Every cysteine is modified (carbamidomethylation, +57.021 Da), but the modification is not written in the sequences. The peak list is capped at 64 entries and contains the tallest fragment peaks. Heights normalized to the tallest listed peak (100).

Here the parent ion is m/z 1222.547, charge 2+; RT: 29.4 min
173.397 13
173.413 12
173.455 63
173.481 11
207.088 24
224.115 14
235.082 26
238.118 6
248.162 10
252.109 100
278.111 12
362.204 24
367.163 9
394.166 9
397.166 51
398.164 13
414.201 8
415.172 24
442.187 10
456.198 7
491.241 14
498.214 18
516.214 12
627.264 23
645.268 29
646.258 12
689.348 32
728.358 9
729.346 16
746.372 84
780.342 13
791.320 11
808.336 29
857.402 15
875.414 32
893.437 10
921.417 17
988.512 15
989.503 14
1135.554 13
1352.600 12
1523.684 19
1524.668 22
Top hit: HNYTEYLGDESFLEGPTENTK [very high, 99%]
PTMs: none; Molecular formula: C107H154N26O40; Theoretical neutral mass: 2443.0816 Da; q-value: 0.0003; Source protein: Formate acetyltransferase (pflB, D5RDZ7); Location: 24-44
Peak assignments: y2 at 248.16, y3 at 362.20, y4 at 491.24, y6 at 689.35, y7 at 746.37, y8 at 875.41, y9 at 988.51, y10 at 1135.55, y14 at 1523.68, b2 at 252.11, b3 at 415.17, b4 at 516.21, b5 at 645.27, b6 at 808.34, b7 at 921.42, y7-H2O at 728.36, y7-NH3 at 729.35, y8-H2O at 857.40, b2-NH3 at 235.08, b3-H2O at 397.17, b4-H2O at 498.21, b5-H2O at 627.26, b11-H2O²⁺ at 646.26, a2 at 224.12

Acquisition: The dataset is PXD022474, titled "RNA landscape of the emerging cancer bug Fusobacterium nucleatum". organism=Fusobacterium nucleatum subsp. nucleatum ATCC 23726. Sample conditions: strain: ATCC 23726. Cleaved with trypsin. Instrument = Orbitrap Fusion; fragmentation = HCD.